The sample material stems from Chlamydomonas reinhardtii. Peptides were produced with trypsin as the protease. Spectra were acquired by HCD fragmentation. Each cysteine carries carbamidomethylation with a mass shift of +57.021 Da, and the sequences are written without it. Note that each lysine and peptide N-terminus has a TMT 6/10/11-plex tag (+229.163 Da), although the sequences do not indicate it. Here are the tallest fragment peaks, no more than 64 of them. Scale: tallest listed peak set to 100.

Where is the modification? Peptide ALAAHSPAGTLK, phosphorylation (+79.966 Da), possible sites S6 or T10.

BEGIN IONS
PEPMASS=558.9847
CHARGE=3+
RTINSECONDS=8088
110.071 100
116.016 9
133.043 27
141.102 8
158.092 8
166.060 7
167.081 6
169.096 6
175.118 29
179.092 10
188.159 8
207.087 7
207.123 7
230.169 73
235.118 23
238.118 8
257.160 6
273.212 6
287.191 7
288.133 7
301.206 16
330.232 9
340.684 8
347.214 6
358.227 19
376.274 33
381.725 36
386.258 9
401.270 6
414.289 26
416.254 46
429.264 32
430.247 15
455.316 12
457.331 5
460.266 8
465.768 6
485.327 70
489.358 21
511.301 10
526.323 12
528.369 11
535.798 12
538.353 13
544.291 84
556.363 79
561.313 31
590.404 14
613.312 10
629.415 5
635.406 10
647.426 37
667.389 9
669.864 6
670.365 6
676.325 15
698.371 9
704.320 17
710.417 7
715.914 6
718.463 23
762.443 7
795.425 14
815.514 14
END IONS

Site: S6. Peptide: ALAAHS(ph)PAGTLK. y3+ at 590.404, y4+ at 647.426 and y5+ at 718.463: consistent with S6, not with T10.

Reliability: near certain
Peak identities:
110.07: imm. H
141.10: internal PA-CO
169.10: internal PA
230.17: tag ion
273.21: a1+
287.19: y3-NH3++
301.21: b1+
347.21: b5++
376.27: y1+
381.73: b6-H3PO4++
414.29: b2+
430.25: b7-H3PO4++
457.33: a3+
465.77: b8-H3PO4++
485.33: b3+
489.36: y2+
511.30: y8-H3PO4++
526.32: prec-H3PO4+++
528.37: a4+
538.35: b4-H2O+
556.36: b4+
590.40: y3+
629.42: y4-H2O+
647.43: y4+
718.46: y5+
762.44: b6-H3PO4+
815.51: y6+